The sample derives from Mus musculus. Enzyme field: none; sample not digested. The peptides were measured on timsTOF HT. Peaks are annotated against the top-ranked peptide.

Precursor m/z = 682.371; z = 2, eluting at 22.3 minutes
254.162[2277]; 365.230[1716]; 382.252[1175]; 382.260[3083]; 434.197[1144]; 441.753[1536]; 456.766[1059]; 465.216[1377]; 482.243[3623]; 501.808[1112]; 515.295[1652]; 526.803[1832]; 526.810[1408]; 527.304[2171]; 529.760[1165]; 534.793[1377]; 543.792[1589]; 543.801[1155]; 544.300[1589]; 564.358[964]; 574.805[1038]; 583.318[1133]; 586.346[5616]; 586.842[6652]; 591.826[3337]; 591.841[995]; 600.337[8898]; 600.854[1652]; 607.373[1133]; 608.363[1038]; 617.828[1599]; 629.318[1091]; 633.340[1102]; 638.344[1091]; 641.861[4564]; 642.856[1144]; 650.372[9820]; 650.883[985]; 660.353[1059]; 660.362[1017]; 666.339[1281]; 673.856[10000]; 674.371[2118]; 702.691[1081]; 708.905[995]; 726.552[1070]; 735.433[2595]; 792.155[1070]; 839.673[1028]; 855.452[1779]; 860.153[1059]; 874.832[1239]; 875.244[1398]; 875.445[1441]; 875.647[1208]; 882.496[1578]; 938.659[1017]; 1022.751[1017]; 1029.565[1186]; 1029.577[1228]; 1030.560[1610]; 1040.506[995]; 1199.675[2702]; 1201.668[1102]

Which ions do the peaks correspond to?
mz,ion
482.243,y4
629.318,y5
254.162,b2
382.260,b3
607.373,b5
735.433,b6
882.496,b7
441.753,b7++
1029.565,b8
515.295,b8++
543.792,b9++
1199.675,b10
600.337,b10++
365.230,b3-NH3
534.793,b9-H2O++
591.826,b10-NH3++
650.372,precursor-CH4SO++
673.856,precursor-NH3++

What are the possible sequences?
RPKPQQFFGLM[Oxidation]-[Amidated] (secure)

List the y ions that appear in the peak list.
y4 and y5.